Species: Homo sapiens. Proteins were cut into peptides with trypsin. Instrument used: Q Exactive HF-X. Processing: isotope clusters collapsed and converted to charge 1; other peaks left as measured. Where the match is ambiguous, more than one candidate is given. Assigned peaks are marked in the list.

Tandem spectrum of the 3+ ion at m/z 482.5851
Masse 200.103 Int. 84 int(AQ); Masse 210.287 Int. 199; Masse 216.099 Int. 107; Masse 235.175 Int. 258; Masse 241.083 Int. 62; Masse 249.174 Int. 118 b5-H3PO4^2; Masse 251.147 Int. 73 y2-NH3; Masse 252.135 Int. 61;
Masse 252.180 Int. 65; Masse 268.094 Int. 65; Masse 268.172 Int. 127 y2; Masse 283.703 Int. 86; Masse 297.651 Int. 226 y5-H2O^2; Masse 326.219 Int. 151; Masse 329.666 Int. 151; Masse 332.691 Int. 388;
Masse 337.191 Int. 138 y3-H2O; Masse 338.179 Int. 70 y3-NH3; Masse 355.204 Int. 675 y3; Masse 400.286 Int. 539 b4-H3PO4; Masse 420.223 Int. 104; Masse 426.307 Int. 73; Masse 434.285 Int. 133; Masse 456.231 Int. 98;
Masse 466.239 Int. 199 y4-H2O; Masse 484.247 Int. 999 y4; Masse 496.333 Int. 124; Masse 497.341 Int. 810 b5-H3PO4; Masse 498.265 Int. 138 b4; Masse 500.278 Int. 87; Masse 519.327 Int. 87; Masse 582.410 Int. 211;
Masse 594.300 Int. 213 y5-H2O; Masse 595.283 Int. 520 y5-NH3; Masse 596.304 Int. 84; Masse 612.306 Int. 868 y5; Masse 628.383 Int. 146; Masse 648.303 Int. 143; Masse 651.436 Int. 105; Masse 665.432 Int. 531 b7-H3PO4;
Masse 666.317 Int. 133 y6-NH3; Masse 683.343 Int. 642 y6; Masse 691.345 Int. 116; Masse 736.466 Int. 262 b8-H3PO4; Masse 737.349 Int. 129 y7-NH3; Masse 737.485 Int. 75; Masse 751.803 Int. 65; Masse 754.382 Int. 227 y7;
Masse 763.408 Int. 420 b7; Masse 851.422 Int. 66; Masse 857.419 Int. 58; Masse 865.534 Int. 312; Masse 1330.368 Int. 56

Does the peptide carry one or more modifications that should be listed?
Yes. To report: a SILAC label on K1, phosphorylation on T4 and a heavy SILAC label on R13.

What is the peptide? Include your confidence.
K[+4.0251]LAT[+79.9663]PPAAQESSR[+6.0201]
Confidence in the match: 99%
Runners-up: none in contention